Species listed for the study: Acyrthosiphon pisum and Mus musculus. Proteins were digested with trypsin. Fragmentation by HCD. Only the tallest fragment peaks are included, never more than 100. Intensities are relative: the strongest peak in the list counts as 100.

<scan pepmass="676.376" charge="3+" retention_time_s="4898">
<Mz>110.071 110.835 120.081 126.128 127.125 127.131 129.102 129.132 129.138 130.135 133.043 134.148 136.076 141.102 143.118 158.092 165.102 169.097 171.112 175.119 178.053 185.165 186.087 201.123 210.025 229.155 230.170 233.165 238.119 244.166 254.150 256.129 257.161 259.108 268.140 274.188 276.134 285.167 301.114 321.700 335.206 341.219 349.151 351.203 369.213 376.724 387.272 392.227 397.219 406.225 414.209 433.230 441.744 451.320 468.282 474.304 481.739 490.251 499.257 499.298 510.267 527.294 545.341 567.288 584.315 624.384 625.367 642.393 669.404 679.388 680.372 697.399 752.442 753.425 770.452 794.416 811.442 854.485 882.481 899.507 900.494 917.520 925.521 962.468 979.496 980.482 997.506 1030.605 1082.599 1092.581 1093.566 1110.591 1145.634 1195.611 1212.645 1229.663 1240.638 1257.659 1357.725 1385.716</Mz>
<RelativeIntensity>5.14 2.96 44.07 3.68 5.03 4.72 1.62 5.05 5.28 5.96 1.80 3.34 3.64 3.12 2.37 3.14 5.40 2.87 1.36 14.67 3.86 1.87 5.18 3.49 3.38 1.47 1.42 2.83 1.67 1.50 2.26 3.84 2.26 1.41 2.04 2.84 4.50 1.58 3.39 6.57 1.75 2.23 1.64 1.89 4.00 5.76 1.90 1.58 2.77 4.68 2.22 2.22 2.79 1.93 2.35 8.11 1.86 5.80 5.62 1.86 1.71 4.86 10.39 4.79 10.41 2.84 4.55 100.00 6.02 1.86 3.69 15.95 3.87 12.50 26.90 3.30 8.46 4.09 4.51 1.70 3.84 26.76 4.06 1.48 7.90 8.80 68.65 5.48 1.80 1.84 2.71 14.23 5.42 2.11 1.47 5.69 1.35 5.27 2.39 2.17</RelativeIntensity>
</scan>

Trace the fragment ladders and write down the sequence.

The precursor ion (m/z 676.376, charge 3+) has a neutral mass of 2026.106 Da.

y series, read from the C-terminus, starting from water plus a proton (19.018):
y1 175.119: +156.101 = R
y2 274.188: +99.069 = V
y3 387.272: +113.084 = L/I
y4 474.304: +87.032 = S
y5 545.341: +71.037 = A
y6 642.393: +97.052 = P
y7 770.452: +128.059 = Q
y8 917.520: +147.068 = F
y9 1030.605: +113.085 = L/I
y10 1145.634: +115.029 = D
From the final y ion to the full peptide (MH+): 881.48 = an unresolved gap

Beginning at a proton (1.007), read the b ions from the N-terminus:
b2 285.167: +284.160 = a gap consistent with Q + R
b3 414.209: +129.042 = E
b4 527.294: +113.085 = L/I
b5 584.315: +57.021 = G
b6 697.399: +113.084 = L/I
b7 811.442: +114.043 = N
b8 882.481: +71.039 = A
b9 997.506: +115.025 = D
b10 1110.591: +113.085 = L/I
b11 1257.659: +147.068 = F
b12 1385.716: +128.057 = Q

Putting the steps together: {284.160}ELGLNADLFQPASLVR. This is not a full sequence. Leu and Ile weigh the same, so both are written L.

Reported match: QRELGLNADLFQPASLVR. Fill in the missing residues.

284.160 Da is QR, whose residues add up to 284.160.
Peptide mass: 2026.096 Da (calculated).

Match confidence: secure, 99%
Assignments:
642.393 y6
997.506 b9
120.081 Imm-F
770.452 y7
917.520 y8
697.399 b6
175.119 y1
1110.591 b10
753.425 y7-NH3
584.315 b5
545.341 y5
980.482 b9-NH3
811.442 b7
474.304 y4
979.496 b9-H2O
321.700 y6++
669.404 a6
490.251 b9-H2O++
376.724 y7-H2O++
1229.663 a11
499.257 b9++
1030.605 y9
1145.634 y10
1257.659 b11
186.087 internal NA
527.294 b4
567.288 b5-NH3
406.225 b7++
625.367 y6-NH3
882.481 b8
276.134 internal FQ
854.485 a8
369.213 internal PASL
752.442 y7-H2O
900.494 y8-NH3
256.129 internal PAS
680.372 b6-NH3
201.123 internal SL
301.114 internal NAD
794.416 b7-NH3
158.092 y1-NH3
141.102 internal PA-CO
169.097 internal PA
624.384 y6-H2O
274.188 y2
441.744 b8++
397.219 b7-H2O++
1093.566 b10-NH3
1357.725 a12
143.118 internal LG-CO
468.282 internal PASLV
257.161 y2-NH3
433.230 b8-NH3++
414.209 b3
1385.716 b12
268.140 b2-NH3
387.272 y3
679.388 b6-H2O
499.298 a4
1092.581 b10-H2O
1082.599 a10
510.267 b4-NH3
899.507 y8-H2O
238.119 internal PAS-H2O
285.167 b2
171.112 internal LG
1240.638 b11-NH3